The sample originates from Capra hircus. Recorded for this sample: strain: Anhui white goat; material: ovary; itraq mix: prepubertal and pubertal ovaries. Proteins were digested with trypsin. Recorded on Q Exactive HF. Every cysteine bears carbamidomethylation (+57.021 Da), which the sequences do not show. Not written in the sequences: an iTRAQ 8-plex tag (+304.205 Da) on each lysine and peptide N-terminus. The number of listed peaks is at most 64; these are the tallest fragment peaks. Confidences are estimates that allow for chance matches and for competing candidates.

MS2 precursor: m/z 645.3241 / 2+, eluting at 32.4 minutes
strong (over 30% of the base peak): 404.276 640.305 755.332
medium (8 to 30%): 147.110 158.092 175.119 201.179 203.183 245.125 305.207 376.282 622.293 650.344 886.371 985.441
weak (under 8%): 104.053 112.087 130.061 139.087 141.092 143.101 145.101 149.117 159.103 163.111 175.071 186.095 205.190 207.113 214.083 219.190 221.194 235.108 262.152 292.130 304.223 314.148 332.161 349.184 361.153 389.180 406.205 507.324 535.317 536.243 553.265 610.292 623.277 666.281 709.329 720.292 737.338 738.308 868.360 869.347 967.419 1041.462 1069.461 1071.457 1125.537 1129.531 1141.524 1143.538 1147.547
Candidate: VMN[Deamidated]SFGSSR
Posterior probability: 99%
Chemical formula: C47[13C]7H88N15[15N]O18S
Mass error: -4.0 ppm
Bond coverage: 7 of 8
Order taken from the database: S4-F5
Fragment matches: 175.12 -> y(1), 262.15 -> y(2), 349.18 -> y(3), 406.21 -> y(4), 640.31 -> y(6), 755.33 -> y(7), 886.37 -> y(8), 404.28 -> b(1), 535.32 -> b(2), 650.34 -> b(3), 158.09 -> y(1)-NH3, 245.13 -> y(2)-NH3, 332.16 -> y(3)-NH3, 389.18 -> y(4)-NH3, 536.24 -> y(5)-NH3, 622.29 -> y(6)-H2O, 623.28 -> y(6)-NH3, 738.31 -> y(7)-NH3, 868.36 -> y(8)-H2O, 869.35 -> y(8)-NH3, 376.28 -> a(1), 507.32 -> a(2), 175.07 -> int. SS, 207.11 -> int. SF-CO, 235.11 -> int. SF, 292.13 -> int. SFG, 104.05 -> immonium M, 112.09 -> immonium R-NH3